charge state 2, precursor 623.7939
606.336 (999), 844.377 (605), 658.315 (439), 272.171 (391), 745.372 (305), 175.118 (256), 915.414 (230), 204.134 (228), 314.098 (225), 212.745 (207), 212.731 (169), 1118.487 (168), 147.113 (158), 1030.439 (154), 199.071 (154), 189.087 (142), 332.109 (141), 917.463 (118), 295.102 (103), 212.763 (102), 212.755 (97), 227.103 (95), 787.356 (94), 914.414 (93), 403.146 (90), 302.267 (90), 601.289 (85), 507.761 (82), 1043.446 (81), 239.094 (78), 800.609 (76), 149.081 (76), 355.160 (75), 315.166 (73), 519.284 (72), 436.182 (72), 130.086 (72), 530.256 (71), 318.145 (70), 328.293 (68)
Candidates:
1. KDEEPESVEGK (confidence 99%)
Modified residues: none; Molecular formula: C51H83N13O23; Calculated monoisotopic mass: 1245.5725 Da; Backbone bonds with an ion: 6 of 10; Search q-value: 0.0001; Neutral mass: 1245.573 Da; Residues whose order the peaks leave open: D2-E4, P5-E6, S7-V8
Fragment ions: 130.086 y1-NH3, 147.113 y1, 204.134 y2, 227.103 b2-NH3, 315.166 y3-H2O, 355.160 b3-H2O, 519.284 y5, 745.372 y7, 914.414 b8, 1043.446 b9, 1118.487 y10
Apparently also in the isolation window: DTDAGEGAEEPR (2+, m/z 623.76): 175.118 y1, 272.171 y2, 332.109 b3, 403.146 b4, 530.256 y4, 658.315 y6, 787.356 y7, 844.377 y8, 915.414 y9, 1030.439 y10

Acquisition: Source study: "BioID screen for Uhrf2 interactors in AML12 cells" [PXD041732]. The sample comes from Mus musculus. Recorded for this sample: strain: AML12; material: hepatocyte cell line cells; genotype: doxycycline-inducible Uhrf2-BioID; treatment: doxycycline + MG-132; dose: doxycycline 10 ug/ml, MG-132 5 uM; medium: DMEM, 10% FBS, 1% penicillin/streptomycin, 50 uM biotin; extract: streptavidin pull-down of biotinylated proteins. Digested with trypsin. Mass spectrometer: Q Exactive HF.